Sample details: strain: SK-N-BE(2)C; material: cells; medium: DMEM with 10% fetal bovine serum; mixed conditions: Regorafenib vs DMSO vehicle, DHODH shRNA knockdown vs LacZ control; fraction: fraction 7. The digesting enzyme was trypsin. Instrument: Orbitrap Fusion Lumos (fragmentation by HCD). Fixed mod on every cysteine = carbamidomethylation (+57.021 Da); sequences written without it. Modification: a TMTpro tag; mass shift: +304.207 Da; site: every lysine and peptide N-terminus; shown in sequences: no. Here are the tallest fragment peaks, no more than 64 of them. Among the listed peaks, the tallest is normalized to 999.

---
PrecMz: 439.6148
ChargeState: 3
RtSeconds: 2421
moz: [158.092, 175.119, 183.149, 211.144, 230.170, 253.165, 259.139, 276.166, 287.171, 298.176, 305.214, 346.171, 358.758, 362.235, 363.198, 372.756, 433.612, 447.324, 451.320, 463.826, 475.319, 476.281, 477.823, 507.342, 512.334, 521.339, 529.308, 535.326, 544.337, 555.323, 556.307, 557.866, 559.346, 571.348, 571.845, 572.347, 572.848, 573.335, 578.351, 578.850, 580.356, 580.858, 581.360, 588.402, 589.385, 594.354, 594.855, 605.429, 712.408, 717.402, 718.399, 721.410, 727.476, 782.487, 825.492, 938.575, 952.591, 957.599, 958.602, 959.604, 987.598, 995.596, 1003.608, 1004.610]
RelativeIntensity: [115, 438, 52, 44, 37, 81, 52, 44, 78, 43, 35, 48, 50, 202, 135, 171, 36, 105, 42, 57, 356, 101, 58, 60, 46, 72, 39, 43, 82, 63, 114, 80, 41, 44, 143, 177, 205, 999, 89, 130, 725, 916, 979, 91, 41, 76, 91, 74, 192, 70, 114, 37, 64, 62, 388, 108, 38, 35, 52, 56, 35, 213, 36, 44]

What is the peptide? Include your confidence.
GILRPLSTR
Confidence: high

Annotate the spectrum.
158.092 y1-NH3+, 175.119 y1+, 183.149 int. PL-CO, 211.144 int. PL, 259.139 y2-NH3+, 276.166 y2+, 287.171 y5++, 298.176 int. PLS, 305.214 whole tag, 346.171 y3-NH3+, 362.235 b1+, 363.198 y3+, 372.756 b4++, 433.612 precursor-H2O+++, 447.324 a2+, 475.319 b2+, 476.281 y4+, 477.823 b6++, 512.334 b7-H2O++, 521.339 b7++, 555.323 y5-H2O+, 556.307 y5-NH3+, 573.335 y5+, 588.402 b3+, 712.408 y6-NH3+, 727.476 b4-NH3+, 825.492 y7-NH3+, 938.575 y8-NH3+

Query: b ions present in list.
b1, b2, b3, b4, b6 and b7.

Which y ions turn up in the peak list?
y1, y2, y3, y4 and y5.

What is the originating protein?
Nucleolar complex protein 2 homolog (NOC2L, Q9Y3T9), residues 685 to 693.